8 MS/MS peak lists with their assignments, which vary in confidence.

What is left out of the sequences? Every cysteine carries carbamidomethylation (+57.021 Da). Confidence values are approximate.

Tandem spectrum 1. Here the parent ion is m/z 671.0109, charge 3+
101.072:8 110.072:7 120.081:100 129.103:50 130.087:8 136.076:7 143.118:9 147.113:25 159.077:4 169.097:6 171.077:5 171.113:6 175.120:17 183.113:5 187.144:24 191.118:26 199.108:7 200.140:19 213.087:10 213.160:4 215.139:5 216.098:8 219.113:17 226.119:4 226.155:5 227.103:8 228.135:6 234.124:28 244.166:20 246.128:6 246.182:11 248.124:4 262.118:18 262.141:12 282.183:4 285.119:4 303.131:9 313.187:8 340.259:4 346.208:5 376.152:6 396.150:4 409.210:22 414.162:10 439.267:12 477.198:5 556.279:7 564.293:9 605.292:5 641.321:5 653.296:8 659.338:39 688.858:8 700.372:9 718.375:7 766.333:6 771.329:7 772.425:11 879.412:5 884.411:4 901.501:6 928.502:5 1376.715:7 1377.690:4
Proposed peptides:
1) FASTNIPDYTKLPGSGDVK at M+1, probability 85%
2) something else, probability 15%
Explained intensity: 48%
Bond coverage: 6 of 18
Species: Neurospora crassa
Fragment ions:
101.072 8 ?
110.072 7 ?
120.081 100 immonium F
129.103 50 y1-H2O
130.087 8 y1-NH3
136.076 7 immonium Y
143.118 9 ?
147.113 25 y1
159.077 4 ?
169.097 6 ?
171.077 5 ?
171.113 6 ?
175.120 17 ?
183.113 5 ?
187.144 24 ?
191.118 26 a2
199.108 7 ?
200.140 19 ?
213.087 10 ?
213.160 4 ?
215.139 5 ?
216.098 8 ?
219.113 17 b2
226.119 4 ?
226.155 5 ?
227.103 8 ?
228.135 6 ?
234.124 28 ?
244.166 20 ?
246.128 6 ?
246.182 11 y2
248.124 4 ?
262.118 18 ?
262.141 12 ?
282.183 4 ?
285.119 4 STN-H2O internal
303.131 9 STN internal
313.187 8 ?
340.259 4 ?
346.208 5 ?
376.152 6 PDY internal
396.150 4 ?
409.210 22 ?
414.162 10 PGSGD internal
439.267 12 ?
477.198 5 PDYT internal
556.279 7 ?
564.293 9 ?
605.292 5 PDYTK internal
641.321 5 y7-H2O
653.296 8 ?
659.338 39 y7
688.858 8 y13++
700.372 9 ?
718.375 7 PDYTKL internal
766.333 6 ?
771.329 7 ?
772.425 11 y8
879.412 5 ?
884.411 4 ?
901.501 6 ?
928.502 5 ?
1376.715 7 y13
1377.690 4 ?

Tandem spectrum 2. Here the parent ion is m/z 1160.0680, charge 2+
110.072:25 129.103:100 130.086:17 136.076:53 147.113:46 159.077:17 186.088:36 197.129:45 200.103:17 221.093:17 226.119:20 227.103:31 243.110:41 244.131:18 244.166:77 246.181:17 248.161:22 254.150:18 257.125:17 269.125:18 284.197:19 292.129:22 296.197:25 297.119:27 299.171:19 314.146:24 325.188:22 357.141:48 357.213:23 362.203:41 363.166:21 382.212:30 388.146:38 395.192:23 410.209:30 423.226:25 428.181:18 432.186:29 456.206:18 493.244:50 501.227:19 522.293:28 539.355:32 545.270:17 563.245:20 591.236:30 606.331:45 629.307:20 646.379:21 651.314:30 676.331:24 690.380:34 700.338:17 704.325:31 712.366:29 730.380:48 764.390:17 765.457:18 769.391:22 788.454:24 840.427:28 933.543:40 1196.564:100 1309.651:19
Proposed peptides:
1) GQGALGYAQYLPSGDAYLMNTK at M+1, probability 98%
Explained intensity: 46%
Bond coverage: 12 of 21
Species: Neurospora crassa
Fragment ions:
110.072 25 ?
129.103 100 y1-H2O
130.086 17 y1-NH3
136.076 53 immonium Y
147.113 46 y1
159.077 17 ?
186.088 36 b2
197.129 45 ?
200.103 17 ?
221.093 17 ?
226.119 20 ?
227.103 31 ?
243.110 41 b3
244.131 18 ?
244.166 77 ?
246.181 17 ?
248.161 22 y2
254.150 18 ?
257.125 17 QGA internal
269.125 18 ?
284.197 19 ?
292.129 22 GYA internal
296.197 25 ?
297.119 27 b4-NH3
299.171 19 GALG internal
314.146 24 b4
325.188 22 ?
357.141 48 PSGD internal
357.213 23 ?
362.203 41 y3
363.166 21 YAQ internal
382.212 30 ?
388.146 38 ?
395.192 23 ?
410.209 30 b5-NH3
423.226 25 ?
428.181 18 PSGDA internal
432.186 29 ?
456.206 18 ?
493.244 50 y4
501.227 19 ?
522.293 28 ?
539.355 32 ?
545.270 17 ?
563.245 20 ?
591.236 30 ?
606.331 45 y5
629.307 20 b7-H2O
646.379 21 ?
651.314 30 ?
676.331 24 ?
690.380 34 ?
700.338 17 b8-H2O
704.325 31 ?
712.366 29 ?
730.380 48 ?
764.390 17 ?
765.457 18 ?
769.391 22 y6
788.454 24 ?
840.427 28 y7
933.543 40 ?
1196.564 100 y11
1309.651 19 y12

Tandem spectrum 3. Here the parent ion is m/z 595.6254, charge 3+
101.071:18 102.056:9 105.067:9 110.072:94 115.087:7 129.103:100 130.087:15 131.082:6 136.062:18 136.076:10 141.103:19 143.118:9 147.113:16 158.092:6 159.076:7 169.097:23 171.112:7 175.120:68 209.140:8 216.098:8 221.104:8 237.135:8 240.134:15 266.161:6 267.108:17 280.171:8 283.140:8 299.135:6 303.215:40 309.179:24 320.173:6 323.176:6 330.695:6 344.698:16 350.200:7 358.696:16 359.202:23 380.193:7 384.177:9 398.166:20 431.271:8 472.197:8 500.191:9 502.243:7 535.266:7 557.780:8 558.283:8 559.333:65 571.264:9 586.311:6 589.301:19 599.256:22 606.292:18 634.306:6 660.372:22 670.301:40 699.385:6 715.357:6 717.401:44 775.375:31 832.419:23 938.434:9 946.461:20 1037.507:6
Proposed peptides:
1) SQM[Oxidation]HVAPANDGTGAQKR at M+1, probability 95%
Explained intensity: 64%
Bond coverage: 13 of 16
Species: Neurospora crassa
Fragment ions:
101.071 18 immonium Q
102.056 9 ?
105.067 9 ?
110.072 94 immonium H
115.087 7 ?
129.103 100 ?
130.087 15 ?
131.082 6 GT-CO internal
136.062 18 ?
136.076 10 ?
141.103 19 AP-CO internal
143.118 9 VA-CO internal
147.113 16 ?
158.092 6 y1-NH3
159.076 7 GT internal
169.097 23 AP internal
171.112 7 VA internal
175.120 68 y1
209.140 8 HV-CO internal
216.098 8 b2
221.104 8 ?
237.135 8 HV internal
240.134 15 APA internal
266.161 6 ?
267.108 17 ?
280.171 8 y5++
283.140 8 PAN internal
299.135 6 b3-CH4SO
303.215 40 y2
309.179 24 ?
320.173 6 ?
323.176 6 ?
330.695 6 y6++
344.698 16 ?
350.200 7 y7-H2O++
358.696 16 ?
359.202 23 y7++
380.193 7 ?
384.177 9 b7++
398.166 20 PAND internal
431.271 8 y3
472.197 8 a4
500.191 9 b4
502.243 7 ?
535.266 7 ?
557.780 8 y11++
558.283 8 y11++ M+1
559.333 65 y5
571.264 9 a5
586.311 6 ?
589.301 19 ?
599.256 22 b5
606.292 18 ?
634.306 6 ?
660.372 22 y6
670.301 40 b6
699.385 6 y7-H2O
715.357 6 ?
717.401 44 y7
775.375 31 ?
832.419 23 y8
938.434 9 ?
946.461 20 y9
1037.507 6 ?

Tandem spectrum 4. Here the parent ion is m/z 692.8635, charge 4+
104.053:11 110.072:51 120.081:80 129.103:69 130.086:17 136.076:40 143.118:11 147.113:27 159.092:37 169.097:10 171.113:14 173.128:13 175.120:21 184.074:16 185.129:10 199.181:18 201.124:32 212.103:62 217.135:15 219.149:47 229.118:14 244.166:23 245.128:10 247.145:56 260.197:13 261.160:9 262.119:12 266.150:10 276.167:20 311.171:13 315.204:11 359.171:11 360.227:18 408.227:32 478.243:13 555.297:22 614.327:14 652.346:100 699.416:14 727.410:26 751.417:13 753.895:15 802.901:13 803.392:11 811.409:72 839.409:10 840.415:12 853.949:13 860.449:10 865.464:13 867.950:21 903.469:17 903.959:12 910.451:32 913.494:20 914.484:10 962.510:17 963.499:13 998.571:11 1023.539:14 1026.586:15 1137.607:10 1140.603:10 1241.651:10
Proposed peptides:
1) RLEAGSLWINTHQDLAPNVPFGGFK at M+1, probability 98%
Explained intensity: 62%
Bond coverage: 13 of 24
Species: Neurospora crassa
Fragment ions:
104.053 11 ?
110.072 51 immonium H
120.081 80 immonium F
129.103 69 y1-H2O
130.086 17 y1-NH3
136.076 40 ?
143.118 11 ?
147.113 27 y1
159.092 37 immonium W
169.097 10 AP internal
171.113 14 ?
173.128 13 SL-CO internal
175.120 21 ?
184.074 16 ?
185.129 10 LA internal
199.181 18 ?
201.124 32 SL internal
212.103 62 PN internal
217.135 15 PF-CO internal
219.149 47 ?
229.118 14 DL internal
244.166 23 ?
245.128 10 PF internal
247.145 56 ?
260.197 13 ?
261.160 9 ?
262.119 12 FGG internal
266.150 10 ?
276.167 20 ?
311.171 13 PNV internal
315.204 11 ?
359.171 11 PFGG internal
360.227 18 ?
408.227 32 y4
478.243 13 ?
555.297 22 y5
614.327 14 b6
652.346 100 y6
699.416 14 a7
727.410 26 b7
751.417 13 y7
753.895 15 b13++
802.901 13 b14-NH3++
803.392 11 ?
811.409 72 b14++
839.409 10 ?
840.415 12 ?
853.949 13 ?
860.449 10 ?
865.464 13 y8
867.950 21 b15++
903.469 17 b16++
903.959 12 ?
910.451 32 ?
913.494 20 b8
914.484 10 ?
962.510 17 y9
963.499 13 ?
998.571 11 ?
1023.539 14 ?
1026.586 15 ?
1137.607 10 ?
1140.603 10 ?
1241.651 10 ?

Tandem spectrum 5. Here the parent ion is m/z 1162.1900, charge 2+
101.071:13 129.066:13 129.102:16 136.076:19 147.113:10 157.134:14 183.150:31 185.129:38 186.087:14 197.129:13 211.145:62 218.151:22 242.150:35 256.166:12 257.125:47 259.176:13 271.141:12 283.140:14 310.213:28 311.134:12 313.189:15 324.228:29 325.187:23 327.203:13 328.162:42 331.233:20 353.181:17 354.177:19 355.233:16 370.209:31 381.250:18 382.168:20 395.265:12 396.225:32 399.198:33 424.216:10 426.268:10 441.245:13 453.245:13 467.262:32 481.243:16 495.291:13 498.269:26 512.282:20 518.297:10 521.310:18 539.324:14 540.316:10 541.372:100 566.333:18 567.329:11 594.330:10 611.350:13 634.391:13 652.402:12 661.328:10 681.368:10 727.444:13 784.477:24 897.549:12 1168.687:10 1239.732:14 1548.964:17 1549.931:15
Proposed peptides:
1) LAGQAAVYPLVAGTLLGWPLIAK at M+1, probability 99%
Explained intensity: 53%
Bond coverage: 16 of 22
Species: Neurospora crassa
Fragment ions:
101.071 13 immonium Q
129.066 13 ?
129.102 16 y1-H2O
136.076 19 immonium Y
147.113 10 y1
157.134 14 a2
183.150 31 ?
185.129 38 b2
186.087 14 ?
197.129 13 ?
211.145 62 ?
218.151 22 y2
242.150 35 b3
256.166 12 ?
257.125 47 AGQ internal
259.176 13 ?
271.141 12 QAA internal
283.140 14 ?
310.213 28 PLV internal
311.134 12 ?
313.189 15 ?
324.228 29 PLI internal
325.187 23 ?
327.203 13 ?
328.162 42 AGQA internal
331.233 20 y3
353.181 17 b4-NH3
354.177 19 ?
355.233 16 ?
370.209 31 b4
381.250 18 PLVA internal
382.168 20 ?
395.265 12 PLIA internal
396.225 32 ?
399.198 33 ?
424.216 10 b5-NH3
426.268 10 ?
441.245 13 b5
453.245 13 ?
467.262 32 ?
481.243 16 ?
495.291 13 ?
498.269 26 ?
512.282 20 b6
518.297 10 ?
521.310 18 ?
539.324 14 ?
540.316 10 ?
541.372 100 y5
566.333 18 ?
567.329 11 ?
594.330 10 b7-NH3
611.350 13 b7
634.391 13 ?
652.402 12 ?
661.328 10 ?
681.368 10 ?
727.444 13 y6
784.477 24 y7
897.549 12 y8
1168.687 10 y11
1239.732 14 y12
1548.964 17 y15
1549.931 15 ?

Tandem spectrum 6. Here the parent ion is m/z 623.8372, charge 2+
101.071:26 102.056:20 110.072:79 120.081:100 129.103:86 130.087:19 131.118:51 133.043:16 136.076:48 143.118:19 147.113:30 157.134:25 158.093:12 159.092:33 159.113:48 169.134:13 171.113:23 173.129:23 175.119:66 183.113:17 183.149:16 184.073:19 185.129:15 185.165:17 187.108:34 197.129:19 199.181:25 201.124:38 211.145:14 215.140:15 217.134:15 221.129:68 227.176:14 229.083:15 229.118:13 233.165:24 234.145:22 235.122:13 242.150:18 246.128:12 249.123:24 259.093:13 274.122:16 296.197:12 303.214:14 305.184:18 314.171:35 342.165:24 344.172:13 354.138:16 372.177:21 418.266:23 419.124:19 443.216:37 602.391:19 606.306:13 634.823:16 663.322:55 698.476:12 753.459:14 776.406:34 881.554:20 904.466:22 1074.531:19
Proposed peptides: no confident match

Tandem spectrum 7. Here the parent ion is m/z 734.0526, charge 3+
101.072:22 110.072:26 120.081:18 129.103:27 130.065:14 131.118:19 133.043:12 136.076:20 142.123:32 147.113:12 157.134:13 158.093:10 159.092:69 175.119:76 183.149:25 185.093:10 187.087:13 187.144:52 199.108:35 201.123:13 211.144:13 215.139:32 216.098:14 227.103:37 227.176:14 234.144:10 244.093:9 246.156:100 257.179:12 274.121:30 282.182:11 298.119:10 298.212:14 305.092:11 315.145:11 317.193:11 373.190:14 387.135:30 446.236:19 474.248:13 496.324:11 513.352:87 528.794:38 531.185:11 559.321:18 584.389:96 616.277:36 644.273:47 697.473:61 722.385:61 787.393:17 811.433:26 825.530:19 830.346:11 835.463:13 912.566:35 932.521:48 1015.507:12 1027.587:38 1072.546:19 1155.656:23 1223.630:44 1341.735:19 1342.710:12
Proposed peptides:
1) ITPECSGLWQDSQIAPLKR at M+1, probability 99%
Explained intensity: 45%
Bond coverage: 10 of 18
Species: Neurospora crassa
Fragment ions:
101.072 22 immonium Q
110.072 26 ?
120.081 18 ?
129.103 27 ?
130.065 14 ?
131.118 19 ?
133.043 12 immonium C(cam)
136.076 20 ?
142.123 32 ?
147.113 12 ?
157.134 13 ?
158.093 10 y1-NH3
159.092 69 immonium W
175.119 76 y1
183.149 25 ?
185.093 10 ?
187.087 13 ?
187.144 52 a2
199.108 35 ?
201.123 13 ?
211.144 13 ?
215.139 32 b2
216.098 14 ?
227.103 37 ?
227.176 14 ?
234.144 10 ?
244.093 9 ?
246.156 100 ?
257.179 12 y4++
274.121 30 ?
282.182 11 IAP internal
298.119 10 ?
298.212 14 ?
305.092 11 CSG internal
315.145 11 ?
317.193 11 ?
373.190 14 ?
387.135 30 PEC internal
446.236 19 ?
474.248 13 ?
496.324 11 y4-NH3
513.352 87 y4
528.794 38 ?
531.185 11 PECSG internal
559.321 18 ?
584.389 96 y5
616.277 36 ?
644.273 47 PECSGL internal
697.473 61 y6
722.385 61 ?
787.393 17 ?
811.433 26 ?
825.530 19 y7
830.346 11 ?
835.463 13 ?
912.566 35 y8
932.521 48 ?
1015.507 12 ?
1027.587 38 y9
1072.546 19 ?
1155.656 23 y10
1223.630 44 ?
1341.735 19 y11
1342.710 12 ?

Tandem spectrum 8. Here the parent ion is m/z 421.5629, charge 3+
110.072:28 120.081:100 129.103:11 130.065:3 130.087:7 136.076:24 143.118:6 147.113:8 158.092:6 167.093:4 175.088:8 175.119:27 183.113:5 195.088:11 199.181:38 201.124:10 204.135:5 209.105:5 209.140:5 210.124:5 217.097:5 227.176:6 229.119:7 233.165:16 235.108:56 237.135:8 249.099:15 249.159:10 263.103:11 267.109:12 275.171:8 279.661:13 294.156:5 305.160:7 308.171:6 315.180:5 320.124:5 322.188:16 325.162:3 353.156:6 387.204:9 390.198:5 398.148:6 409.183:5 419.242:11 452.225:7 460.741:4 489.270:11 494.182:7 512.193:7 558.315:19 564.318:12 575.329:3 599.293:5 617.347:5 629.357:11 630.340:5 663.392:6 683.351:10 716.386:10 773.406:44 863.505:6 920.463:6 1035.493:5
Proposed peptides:
1) IIDFGSAHVFR at M+1, probability 99%
Explained intensity: 64%
Bond coverage: 8 of 10
Species: Neurospora crassa
Fragment ions:
110.072 28 immonium H
120.081 100 immonium F
129.103 11 ?
130.065 3 ?
130.087 7 ?
136.076 24 ?
143.118 6 ?
147.113 8 ?
158.092 6 y1-NH3
167.093 4 ?
175.088 8 ?
175.119 27 y1
183.113 5 ?
195.088 11 ?
199.181 38 a2
201.124 10 ID-CO internal
204.135 5 ?
209.105 5 AH internal
209.140 5 HV-CO internal
210.124 5 ?
217.097 5 ?
227.176 6 b2
229.119 7 ID internal
233.165 16 ?
235.108 56 DF-CO internal
237.135 8 HV internal
249.099 15 ?
249.159 10 ?
263.103 11 DF internal
267.109 12 ?
275.171 8 ?
279.661 13 y4++
294.156 5 ?
305.160 7 y2-NH3
308.171 6 AHV internal
315.180 5 y5++
320.124 5 DFG internal
322.188 16 y2
325.162 3 ?
353.156 6 GSAH internal
387.204 9 y7++
390.198 5 ?
398.148 6 ?
409.183 5 ?
419.242 11 ?
452.225 7 y8-NH3++
460.741 4 y8++
489.270 11 b4
494.182 7 ?
512.193 7 ?
558.315 19 y4
564.318 12 ?
575.329 3 ?
599.293 5 ?
617.347 5 ?
629.357 11 y5
630.340 5 ?
663.392 6 ?
683.351 10 ?
716.386 10 y6
773.406 44 y7
863.505 6 ?
920.463 6 ?
1035.493 5 y9

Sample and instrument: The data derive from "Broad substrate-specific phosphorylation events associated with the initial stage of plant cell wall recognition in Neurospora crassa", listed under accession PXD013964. The biological material was derived from Neurospora crassa. Recorded for this sample: strain: FGSC 2489; genotype: wild type; medium: Vogel's salts, pre-grown on 2% sucrose; treatment: D-galacturonic acid + L-rhamnose; dose: 1 mM each; time: 2 minute. Enzyme: trypsin. MS used: Q Exactive.